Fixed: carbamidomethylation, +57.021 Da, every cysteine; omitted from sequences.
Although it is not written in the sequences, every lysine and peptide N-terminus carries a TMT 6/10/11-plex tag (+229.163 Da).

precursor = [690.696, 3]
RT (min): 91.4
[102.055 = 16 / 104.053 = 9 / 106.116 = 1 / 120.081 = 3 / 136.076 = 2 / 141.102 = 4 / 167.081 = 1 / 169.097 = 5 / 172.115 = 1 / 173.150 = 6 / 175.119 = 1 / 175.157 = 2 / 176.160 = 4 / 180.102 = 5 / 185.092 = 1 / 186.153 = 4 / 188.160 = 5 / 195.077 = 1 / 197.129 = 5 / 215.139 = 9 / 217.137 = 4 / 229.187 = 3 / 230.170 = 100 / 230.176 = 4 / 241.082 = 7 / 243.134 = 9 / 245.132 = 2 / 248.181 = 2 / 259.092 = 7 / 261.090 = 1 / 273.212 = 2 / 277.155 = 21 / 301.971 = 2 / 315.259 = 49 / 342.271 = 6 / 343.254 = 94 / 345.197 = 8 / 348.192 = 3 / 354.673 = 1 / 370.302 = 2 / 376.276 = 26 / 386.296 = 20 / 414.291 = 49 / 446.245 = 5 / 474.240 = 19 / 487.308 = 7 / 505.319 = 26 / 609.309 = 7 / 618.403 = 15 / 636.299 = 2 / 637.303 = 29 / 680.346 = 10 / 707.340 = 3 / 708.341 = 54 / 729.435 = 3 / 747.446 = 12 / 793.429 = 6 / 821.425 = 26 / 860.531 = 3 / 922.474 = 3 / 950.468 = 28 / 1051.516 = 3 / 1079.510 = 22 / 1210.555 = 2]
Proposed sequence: DEYALEEMLELEK [99%]
Modifications: only the fixed ones | Theoretical neutral mass: 2069.0644 Da | Share of listed intensity explained: 56% | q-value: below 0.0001 | Residues the ladder does not order: none
Assignments:
102.06 → Imm-E
104.05 → Imm-M
136.08 → Imm-Y
230.17 → intact tag
345.20 → b1
348.19 → int YAL
376.28 → y1
446.25 → a2
474.24 → b2
487.31 → y2-H2O
505.32 → y2
609.31 → a3
618.40 → y3
637.30 → b3
680.35 → a4
708.34 → b4
729.44 → y4-H2O
747.45 → y4
793.43 → a5
821.43 → b5
860.53 → y5
922.47 → a6
950.47 → b6
1051.52 → a7
1079.51 → b7
1210.56 → b8

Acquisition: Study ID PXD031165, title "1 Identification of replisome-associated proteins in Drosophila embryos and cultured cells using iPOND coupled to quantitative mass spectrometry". Sample origin: Drosophila melanogaster. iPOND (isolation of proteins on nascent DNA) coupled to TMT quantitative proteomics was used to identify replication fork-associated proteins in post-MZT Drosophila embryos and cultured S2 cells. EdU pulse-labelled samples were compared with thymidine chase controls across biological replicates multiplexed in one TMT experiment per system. The proteins had been digested by trypsin. Fragmentation mode: HCD.